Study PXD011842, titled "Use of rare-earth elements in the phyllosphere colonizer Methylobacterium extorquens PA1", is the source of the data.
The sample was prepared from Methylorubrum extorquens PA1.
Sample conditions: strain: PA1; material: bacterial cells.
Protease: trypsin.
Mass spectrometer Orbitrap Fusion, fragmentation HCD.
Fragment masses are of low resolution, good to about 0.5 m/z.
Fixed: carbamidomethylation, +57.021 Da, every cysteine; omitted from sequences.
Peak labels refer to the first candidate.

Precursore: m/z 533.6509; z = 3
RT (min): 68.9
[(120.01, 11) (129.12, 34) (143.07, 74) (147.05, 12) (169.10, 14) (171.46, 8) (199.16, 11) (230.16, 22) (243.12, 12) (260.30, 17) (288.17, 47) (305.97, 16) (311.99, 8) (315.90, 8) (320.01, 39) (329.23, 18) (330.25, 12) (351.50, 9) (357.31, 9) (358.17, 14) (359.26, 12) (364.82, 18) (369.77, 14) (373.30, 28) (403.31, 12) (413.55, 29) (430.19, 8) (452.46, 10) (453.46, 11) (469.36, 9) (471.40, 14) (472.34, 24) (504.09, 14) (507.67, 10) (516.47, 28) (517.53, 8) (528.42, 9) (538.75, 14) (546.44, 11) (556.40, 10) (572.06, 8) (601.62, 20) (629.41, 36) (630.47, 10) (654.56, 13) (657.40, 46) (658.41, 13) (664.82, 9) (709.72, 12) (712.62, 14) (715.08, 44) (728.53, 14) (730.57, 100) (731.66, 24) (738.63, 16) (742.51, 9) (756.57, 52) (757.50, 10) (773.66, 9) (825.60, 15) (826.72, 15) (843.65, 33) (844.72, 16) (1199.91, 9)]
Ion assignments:
* 129.12 = y1-H2O
* 143.07 = a2
* 147.05 = y1
* 260.30 = y2
* 329.23 = b6^2
* 373.30 = y3
* 601.62 = y5
* 657.40 = b6
* 658.41 = b6 isotope
* 664.82 = y11^2
* 712.62 = y6-H2O
* 715.08 = y12^2
* 730.57 = y6
* 731.66 = y6 isotope
* 756.57 = b7
* 757.50 = b7 isotope
* 843.65 = y7
* 844.72 = y7 isotope
* 1199.91 = y10
What it could be:
1. GLTKEQVIEEVLLK [0.99]
Modifications: none
Error: +1.1 ppm
Bond coverage: 10 of 13
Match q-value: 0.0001